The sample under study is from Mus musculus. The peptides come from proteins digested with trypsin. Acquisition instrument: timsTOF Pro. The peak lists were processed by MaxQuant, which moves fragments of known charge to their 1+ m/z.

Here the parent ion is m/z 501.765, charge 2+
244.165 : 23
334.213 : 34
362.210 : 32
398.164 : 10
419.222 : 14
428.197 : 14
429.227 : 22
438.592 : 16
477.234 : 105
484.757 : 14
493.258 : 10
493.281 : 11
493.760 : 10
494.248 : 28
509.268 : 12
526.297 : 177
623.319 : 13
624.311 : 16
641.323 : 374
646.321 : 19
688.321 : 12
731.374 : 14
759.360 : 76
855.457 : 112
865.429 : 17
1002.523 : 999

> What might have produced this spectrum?
FK[+86.0368]DPNAPK
Certainty: high, 90%

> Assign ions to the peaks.
| m/z | ion |
|---|---|
| 1002.523 | p |
| 641.323 | y6 |
| 526.297 | y5 |
| 855.457 | y7 |
| 477.234 | b3 |
| 759.360 | b6 |
| 334.213 | a2 |
| 362.210 | b2 |
| 244.165 | y2 |
| 419.222 | y7-H2O^2 |
| 731.374 | a6 |
| 623.319 | y6-H2O |
| 688.321 | b5 |
| 509.268 | y5-NH3 |
| 398.164 | internal-DPNA |
| 493.760 | p-NH3^2 13C |
| 493.258 | p-NH3^2 |

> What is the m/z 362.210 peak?
m/z 362.210 is assigned as b2, that is, the first 2 residues (FK), charge 1+.